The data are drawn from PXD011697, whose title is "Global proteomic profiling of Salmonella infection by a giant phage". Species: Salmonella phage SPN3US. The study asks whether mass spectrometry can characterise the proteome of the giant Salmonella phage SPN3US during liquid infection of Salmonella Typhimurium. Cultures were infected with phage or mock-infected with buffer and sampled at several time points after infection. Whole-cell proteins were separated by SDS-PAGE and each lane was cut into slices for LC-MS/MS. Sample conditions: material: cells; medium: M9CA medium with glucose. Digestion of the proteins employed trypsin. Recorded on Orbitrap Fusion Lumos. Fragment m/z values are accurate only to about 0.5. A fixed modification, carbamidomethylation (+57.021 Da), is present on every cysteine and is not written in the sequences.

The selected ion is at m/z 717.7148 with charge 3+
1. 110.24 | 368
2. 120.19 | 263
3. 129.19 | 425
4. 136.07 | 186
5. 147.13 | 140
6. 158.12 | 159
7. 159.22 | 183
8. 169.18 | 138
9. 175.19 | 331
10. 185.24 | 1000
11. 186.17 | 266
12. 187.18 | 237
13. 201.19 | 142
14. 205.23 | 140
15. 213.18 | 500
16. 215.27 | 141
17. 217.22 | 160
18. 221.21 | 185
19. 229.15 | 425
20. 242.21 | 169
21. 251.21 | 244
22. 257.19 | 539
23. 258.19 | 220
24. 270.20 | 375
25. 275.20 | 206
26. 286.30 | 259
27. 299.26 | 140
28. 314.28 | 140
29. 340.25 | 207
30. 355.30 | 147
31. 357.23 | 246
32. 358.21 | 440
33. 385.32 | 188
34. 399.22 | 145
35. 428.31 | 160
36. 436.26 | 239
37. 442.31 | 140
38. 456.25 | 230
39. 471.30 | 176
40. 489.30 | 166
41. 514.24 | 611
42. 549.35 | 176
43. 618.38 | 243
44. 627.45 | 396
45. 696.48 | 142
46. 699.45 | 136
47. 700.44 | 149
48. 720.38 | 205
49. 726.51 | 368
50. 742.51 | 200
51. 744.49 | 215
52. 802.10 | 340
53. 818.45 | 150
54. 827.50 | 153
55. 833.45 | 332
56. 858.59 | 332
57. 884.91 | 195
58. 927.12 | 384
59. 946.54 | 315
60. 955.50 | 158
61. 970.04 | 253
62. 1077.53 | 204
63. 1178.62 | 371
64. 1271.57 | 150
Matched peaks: y1 175.19 | y5 627.45 | y5++ 314.28 | y6 726.51 | y13++ 802.10 | y14++ 858.59 | y15++ 927.12 | y15+++ 618.38 | b3 299.26 | b4 436.26 | b5 549.35 | b5++ 275.20 | b6 696.48 | y2-H2O 286.30 | y3-H2O 399.22 | b2-NH3 169.18 | a2 or y1-NH3 158.12 | y4 or y9++ 514.24 | H immonium 110.24 | F immonium 120.19 | W immonium 159.22
Top hit: NALHLFWQDGDKVLPLER
Confidence: confident, 98%
Modifications: none
Formula: C99H151N27O27
Precursor error: -2.2 ppm
Matched intensity: 34%
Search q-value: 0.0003
Observed mass: 2150.123 Da